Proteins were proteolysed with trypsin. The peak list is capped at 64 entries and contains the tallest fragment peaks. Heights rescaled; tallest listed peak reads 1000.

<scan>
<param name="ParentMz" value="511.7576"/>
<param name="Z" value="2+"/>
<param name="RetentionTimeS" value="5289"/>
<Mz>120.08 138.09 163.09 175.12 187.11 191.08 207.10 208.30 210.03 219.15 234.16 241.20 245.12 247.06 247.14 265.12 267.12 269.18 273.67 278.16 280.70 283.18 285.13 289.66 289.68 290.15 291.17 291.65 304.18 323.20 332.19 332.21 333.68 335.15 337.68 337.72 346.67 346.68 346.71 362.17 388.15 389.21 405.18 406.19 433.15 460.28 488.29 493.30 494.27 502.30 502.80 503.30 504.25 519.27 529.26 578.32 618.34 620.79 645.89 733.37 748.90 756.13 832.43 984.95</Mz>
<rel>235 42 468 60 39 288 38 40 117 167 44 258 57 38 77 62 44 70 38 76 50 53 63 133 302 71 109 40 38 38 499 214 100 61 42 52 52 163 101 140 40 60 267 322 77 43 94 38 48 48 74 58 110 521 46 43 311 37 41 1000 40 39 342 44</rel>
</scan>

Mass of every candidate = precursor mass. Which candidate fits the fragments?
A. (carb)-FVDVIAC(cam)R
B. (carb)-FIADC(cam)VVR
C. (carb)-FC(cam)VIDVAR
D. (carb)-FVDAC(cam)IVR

Option: A; peptide: (carb)-FVDVIAC(cam)R.

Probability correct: 90%
Peak annotations: 120.08 imm. F, 163.09 a1, 175.12 y1, 191.08 b1, 290.15 b2, 335.15 y2, 405.18 b3, 406.19 y3, 504.25 b4, 519.27 y4, 618.34 y5, 733.37 y6, 832.43 y7